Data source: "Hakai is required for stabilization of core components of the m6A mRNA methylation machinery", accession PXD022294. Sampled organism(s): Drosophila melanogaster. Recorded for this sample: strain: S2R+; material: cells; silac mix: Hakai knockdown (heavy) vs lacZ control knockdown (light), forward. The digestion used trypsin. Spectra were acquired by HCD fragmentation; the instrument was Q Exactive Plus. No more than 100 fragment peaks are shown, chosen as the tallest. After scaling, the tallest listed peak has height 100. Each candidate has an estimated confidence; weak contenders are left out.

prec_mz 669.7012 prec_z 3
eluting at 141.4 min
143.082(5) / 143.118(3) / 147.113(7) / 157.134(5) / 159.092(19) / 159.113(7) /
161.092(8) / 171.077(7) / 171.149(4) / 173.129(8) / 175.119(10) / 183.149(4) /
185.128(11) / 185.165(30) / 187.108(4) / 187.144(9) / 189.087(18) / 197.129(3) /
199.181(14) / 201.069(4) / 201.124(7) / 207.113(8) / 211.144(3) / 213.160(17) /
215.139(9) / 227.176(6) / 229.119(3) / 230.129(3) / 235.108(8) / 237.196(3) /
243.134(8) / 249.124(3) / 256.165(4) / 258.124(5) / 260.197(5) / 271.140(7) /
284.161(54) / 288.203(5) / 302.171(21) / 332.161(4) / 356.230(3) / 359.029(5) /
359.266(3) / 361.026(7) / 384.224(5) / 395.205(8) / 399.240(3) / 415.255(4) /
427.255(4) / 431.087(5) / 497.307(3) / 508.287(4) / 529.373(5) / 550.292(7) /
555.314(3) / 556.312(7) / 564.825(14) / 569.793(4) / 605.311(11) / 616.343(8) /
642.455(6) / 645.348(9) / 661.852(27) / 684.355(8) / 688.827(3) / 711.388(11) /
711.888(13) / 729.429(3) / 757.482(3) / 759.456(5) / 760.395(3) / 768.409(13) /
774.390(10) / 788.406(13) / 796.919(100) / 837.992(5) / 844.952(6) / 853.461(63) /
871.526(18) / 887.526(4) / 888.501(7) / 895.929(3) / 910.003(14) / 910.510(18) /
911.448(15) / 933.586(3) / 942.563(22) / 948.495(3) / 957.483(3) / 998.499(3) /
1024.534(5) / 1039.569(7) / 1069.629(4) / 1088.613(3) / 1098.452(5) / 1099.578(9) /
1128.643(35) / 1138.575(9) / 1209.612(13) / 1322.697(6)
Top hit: STIIGNVLANLHEHLGYR
Match confidence: secure, 99%
Elemental formula: C89H143N27O26; Calculated mass: 2006.0698 Da; Mass error: +6.0 ppm; Backbone bonds with an ion: 15 of 17; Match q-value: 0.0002; Organism: Drosophila melanogaster; Residues whose order the peaks leave open: S1-T2, G16-Y17
Annotation: 157.134 int(LA-CO) | 161.092 a2 | 171.077 b2-H2O | 175.119 y1 | 185.128 int(LA) | 185.165 int(VL-CO) | 187.144 int(TI-CO) | 189.087 b2 | 197.129 int(TI-H2O) | 199.181 int(II-CO) | 213.160 int(VL) | 215.139 int(TI) | 227.176 int(II) | 271.140 int(GNV) | 284.161 b3-H2O | 302.171 b3 | 384.224 int(IGNV) | 395.205 y3 | 415.255 b4 | 508.287 y4 | 569.793 y9²⁺ | 605.311 y10²⁺ | 645.348 y5 | 661.852 y11²⁺ | 711.388 y12²⁺ | 711.888 y12²⁺ 13C | 768.409 y13²⁺ | 774.390 y6 | 788.406 y14-NH3²⁺ | 796.919 y14²⁺ | 844.952 y15-NH3²⁺ | 853.461 y15²⁺ | 910.003 y16²⁺ | 910.510 y16²⁺ 13C | 911.448 y7 | 1024.534 y8 | 1138.575 y9 | 1209.612 y10 | 1322.697 y11